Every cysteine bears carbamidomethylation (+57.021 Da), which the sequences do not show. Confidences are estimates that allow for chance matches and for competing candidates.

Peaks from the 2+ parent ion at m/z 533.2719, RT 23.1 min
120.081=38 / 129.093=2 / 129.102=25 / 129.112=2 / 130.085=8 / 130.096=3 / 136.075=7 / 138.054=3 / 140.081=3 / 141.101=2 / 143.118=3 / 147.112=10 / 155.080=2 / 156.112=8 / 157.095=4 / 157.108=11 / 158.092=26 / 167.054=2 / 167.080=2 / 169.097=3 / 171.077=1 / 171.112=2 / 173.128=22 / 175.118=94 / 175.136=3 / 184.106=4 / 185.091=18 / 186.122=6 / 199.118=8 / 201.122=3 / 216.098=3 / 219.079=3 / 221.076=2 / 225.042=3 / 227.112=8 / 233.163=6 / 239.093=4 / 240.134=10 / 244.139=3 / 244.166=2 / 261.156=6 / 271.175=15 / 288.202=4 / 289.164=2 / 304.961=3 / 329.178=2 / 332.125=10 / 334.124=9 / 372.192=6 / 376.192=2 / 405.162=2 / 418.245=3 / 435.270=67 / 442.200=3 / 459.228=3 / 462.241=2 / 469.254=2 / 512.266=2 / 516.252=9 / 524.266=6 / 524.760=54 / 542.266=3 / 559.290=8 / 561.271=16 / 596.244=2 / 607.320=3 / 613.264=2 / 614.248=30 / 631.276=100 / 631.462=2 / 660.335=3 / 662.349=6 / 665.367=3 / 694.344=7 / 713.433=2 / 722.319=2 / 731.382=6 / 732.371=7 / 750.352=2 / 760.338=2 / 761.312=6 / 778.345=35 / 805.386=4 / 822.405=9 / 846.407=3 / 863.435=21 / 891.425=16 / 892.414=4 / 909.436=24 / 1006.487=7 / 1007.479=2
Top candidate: RSQSGDFLR (0.99)
Modifications: none; Calculated monoisotopic mass: 1064.5363 Da; Precursor error: -6.6 ppm; Matched intensity: 69%; Bond coverage: 8 of 8; Observed mass: 1064.529 Da
Ions assigned:
imm F 120.081
a1 129.112
y1-18 157.108
y1-17 158.092
y1 175.118
int SQ 216.098
b2-17 227.112
int FL-28 233.163
b2 244.139
int FL 261.156
y2-17 271.175
y2 288.202
b3 372.192
y3-17 418.245
y3 435.270
b4-17 442.200
b4 459.228
b5 516.252
precursor-18^2 524.266
precursor-17^2 524.760
y5 607.320
b6-18 613.264
b6-17 614.248
b6 631.276
y6 694.344
a7 750.352
b7-18 760.338
b7-17 761.312
b7 778.345
y7-17 805.386
y7 822.405
a8 863.435
b8 891.425
y8-17 892.414
y8 909.436

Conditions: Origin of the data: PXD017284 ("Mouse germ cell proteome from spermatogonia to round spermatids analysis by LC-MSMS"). Sample from Mus musculus. Sample details: material: male germ cells; fraction: fraction 3. Protease used: trypsin. MS instrument: Q Exactive HF | fragmentation: HCD.